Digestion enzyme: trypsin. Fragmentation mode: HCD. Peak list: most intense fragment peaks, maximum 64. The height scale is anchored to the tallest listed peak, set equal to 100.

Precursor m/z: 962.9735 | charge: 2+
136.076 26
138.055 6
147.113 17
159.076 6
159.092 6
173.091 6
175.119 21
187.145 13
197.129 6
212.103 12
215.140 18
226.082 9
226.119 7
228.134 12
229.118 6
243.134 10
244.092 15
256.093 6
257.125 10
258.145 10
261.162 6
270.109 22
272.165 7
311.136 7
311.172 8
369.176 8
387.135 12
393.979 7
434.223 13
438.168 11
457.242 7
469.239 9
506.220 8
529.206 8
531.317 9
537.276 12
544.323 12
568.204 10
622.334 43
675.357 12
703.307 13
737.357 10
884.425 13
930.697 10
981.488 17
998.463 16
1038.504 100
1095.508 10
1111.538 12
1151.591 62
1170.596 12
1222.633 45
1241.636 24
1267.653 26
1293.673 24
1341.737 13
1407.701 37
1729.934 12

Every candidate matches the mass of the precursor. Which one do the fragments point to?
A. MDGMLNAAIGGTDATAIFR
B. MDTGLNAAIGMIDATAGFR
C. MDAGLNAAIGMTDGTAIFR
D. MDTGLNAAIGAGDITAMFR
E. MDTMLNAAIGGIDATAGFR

B
Match counts for b and y ions: 1 for A, 10 for B, 1 for C, 8 for D and 3 for E.

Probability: 99%
Annotated peaks: 175.119 (y(1)), 622.334 (y(6)), 737.357 (y(7)), 981.488 (y(9)), 1038.504 (y(10)), 1151.591 (y(11)), 1222.633 (y(12)), 1293.673 (y(13)), 1407.701 (y(14)), 703.307 (b(7)), 387.135 (b(4)-H2O), 159.076 (int. TG), 173.091 (int. AT), 228.134 (int. LN), 229.118 (int. ID), 257.125 (int. NAA)